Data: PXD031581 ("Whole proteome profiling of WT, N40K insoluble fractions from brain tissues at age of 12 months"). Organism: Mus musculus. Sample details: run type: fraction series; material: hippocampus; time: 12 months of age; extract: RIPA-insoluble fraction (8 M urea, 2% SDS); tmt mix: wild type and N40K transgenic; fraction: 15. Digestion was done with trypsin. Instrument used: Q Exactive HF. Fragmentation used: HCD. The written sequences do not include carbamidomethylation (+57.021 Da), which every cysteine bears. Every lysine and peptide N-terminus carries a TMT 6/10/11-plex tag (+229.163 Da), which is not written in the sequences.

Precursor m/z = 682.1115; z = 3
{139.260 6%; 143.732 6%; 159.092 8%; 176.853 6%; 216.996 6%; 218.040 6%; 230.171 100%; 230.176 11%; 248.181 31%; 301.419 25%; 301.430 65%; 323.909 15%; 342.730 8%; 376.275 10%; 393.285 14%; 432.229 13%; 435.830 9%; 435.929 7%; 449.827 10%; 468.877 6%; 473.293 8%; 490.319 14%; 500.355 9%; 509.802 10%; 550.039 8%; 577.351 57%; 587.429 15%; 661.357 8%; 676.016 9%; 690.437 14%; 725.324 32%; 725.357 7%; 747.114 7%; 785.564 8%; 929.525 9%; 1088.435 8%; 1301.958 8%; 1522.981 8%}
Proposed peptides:
- KVVITVQQLSNK - firm
PTMs: only the fixed ones
Molecular formula: C84[13C]12H169N20[15N]3O24
Monoisotopic mass: 2043.3024 Da
Cleavages seen: 8 of 11
Measured neutral mass: 2043.313 Da
Matched peaks:
y1 +K	376.275
y2 +N	490.319
y3 +S	577.351
y4 +L	690.437
b1 +K	587.429
b3 +VV	785.564
b3(2+)	393.285
b4(2+) +I	449.827
b5(2+) +T	500.355
y2-NH3	473.293
y6-NH3	929.525
tag ion	230.171